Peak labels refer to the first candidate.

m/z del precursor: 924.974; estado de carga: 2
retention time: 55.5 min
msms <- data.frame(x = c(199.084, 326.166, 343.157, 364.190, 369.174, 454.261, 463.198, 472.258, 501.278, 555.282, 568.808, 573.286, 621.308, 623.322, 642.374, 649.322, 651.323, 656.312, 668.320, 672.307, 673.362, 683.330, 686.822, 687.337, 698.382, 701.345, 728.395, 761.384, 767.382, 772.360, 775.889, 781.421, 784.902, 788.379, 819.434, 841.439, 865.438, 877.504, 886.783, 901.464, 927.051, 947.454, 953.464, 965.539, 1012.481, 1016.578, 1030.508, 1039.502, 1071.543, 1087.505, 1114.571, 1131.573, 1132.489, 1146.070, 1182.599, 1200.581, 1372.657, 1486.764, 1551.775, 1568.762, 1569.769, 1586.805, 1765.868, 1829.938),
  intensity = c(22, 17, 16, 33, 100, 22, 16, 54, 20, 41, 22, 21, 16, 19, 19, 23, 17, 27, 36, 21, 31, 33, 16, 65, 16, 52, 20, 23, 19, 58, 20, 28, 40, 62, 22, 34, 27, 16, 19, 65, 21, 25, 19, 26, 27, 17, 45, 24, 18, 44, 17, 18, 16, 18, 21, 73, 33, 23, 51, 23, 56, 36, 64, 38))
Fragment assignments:
mz,ion
364.190,y3
649.322,y6
819.434,y8
573.286,b6
701.345,b7
788.379,b8
901.464,b9
1030.508,b10
1372.657,b14
1586.805,b16
326.166,b3-H2O
555.282,b6-H2O
683.330,b7-H2O
1182.599,b12-H2O
1568.762,b16-H2O
1569.769,b16-NH3
Likeliest peptide: ELTAGTQSIEGLGDITIM 99%
PTMs: none
Formula: C78H133N19O30S
Calculated mass: 1847.9186 Da
Share of listed intensity explained: 29%
Bonds covered: 9 of 17
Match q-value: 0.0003
Specificity: one end was not made by the enzyme
Order not fixed by the main ion series: E1-T6, G11-L12, G13-D14, I17-M18

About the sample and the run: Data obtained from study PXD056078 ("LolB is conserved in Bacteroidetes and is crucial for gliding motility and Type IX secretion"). Species of origin: Flavobacterium johnsoniae. Proteins were cut into peptides with trypsin. The instrument was timsTOF Pro.